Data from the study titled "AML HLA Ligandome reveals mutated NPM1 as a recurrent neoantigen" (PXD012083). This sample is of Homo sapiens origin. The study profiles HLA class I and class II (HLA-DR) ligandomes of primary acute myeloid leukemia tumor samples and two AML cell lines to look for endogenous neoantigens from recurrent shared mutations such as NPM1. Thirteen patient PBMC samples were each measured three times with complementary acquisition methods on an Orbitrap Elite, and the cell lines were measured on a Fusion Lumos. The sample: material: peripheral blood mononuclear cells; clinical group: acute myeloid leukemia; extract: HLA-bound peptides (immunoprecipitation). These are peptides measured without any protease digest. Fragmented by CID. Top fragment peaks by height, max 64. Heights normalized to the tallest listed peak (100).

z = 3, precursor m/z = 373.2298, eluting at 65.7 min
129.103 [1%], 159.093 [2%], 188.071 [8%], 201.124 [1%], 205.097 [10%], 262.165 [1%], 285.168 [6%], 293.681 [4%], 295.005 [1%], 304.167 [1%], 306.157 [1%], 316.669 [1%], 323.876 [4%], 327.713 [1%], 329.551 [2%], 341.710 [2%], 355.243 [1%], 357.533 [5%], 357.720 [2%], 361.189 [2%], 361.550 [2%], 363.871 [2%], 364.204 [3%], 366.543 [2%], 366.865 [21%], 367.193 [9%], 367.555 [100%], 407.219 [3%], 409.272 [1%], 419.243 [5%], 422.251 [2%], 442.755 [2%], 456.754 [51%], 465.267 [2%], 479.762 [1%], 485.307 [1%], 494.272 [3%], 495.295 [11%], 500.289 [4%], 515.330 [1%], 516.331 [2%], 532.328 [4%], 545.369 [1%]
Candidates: {"KTKIDIIRM": "98%"}
Modified residues: none
Molecular formula: C49H92N14O13S
Precursor error: -1.2 ppm
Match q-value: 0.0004
Protein match: Serine/threonine-protein kinase N1 (PKN1, Q16512)
Location: 174-182
Species: Homo sapiens
Annotation: 285.17 is b5-NH3²⁺, 293.68 is b5²⁺, 306.16 is y2, 341.71 is b6-NH3²⁺, 367.56 is parent-NH3³⁺, 419.24 is y3, 495.30 is y8²⁺, 532.33 is y4